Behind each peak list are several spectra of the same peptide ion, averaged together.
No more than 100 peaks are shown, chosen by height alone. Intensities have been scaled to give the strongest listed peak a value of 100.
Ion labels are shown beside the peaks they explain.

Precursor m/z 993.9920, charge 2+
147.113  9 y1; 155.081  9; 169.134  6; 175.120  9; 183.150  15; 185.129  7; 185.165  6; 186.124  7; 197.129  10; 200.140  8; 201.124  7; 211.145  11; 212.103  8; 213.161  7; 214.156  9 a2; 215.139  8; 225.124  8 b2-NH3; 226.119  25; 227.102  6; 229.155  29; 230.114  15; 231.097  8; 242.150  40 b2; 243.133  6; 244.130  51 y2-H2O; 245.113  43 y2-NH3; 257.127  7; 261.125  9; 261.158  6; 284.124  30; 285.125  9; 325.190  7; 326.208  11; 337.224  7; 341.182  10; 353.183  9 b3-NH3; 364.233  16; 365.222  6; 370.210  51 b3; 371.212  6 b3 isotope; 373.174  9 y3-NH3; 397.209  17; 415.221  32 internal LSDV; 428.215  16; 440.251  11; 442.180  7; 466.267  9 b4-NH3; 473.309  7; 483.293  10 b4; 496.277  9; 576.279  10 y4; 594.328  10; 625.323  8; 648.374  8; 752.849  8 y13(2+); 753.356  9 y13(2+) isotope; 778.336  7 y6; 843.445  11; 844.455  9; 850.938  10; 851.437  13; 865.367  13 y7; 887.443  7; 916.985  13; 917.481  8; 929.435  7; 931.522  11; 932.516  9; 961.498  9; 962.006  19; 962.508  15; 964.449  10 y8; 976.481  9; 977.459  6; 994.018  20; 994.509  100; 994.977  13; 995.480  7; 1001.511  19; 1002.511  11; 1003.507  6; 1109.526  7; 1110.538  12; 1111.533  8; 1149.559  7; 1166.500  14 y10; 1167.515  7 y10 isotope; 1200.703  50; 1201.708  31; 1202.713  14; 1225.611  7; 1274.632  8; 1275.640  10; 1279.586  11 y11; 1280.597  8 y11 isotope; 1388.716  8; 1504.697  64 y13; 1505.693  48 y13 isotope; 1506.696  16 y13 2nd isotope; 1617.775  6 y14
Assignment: LQQLPQLSDVSSDWQDK
P(correct): 0.99
Runners-up: n/a
Mods: none
Formula: C86H135N23O31
Monoisotopic mass: 1985.9694 Da
Share of listed intensity explained: 36%
Bonds covered: 10 of 16
Source protein: Multidrug resistance protein MdtB (mdtB, P76398)
Protein's organism: Escherichia coli
Residues whose order the peaks leave open: L1-Q2, P5-Q6, S8-D9, S12-D13, W14-D16

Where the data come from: The origin of the sample is Escherichia coli. Method used for fragmentation: HCD.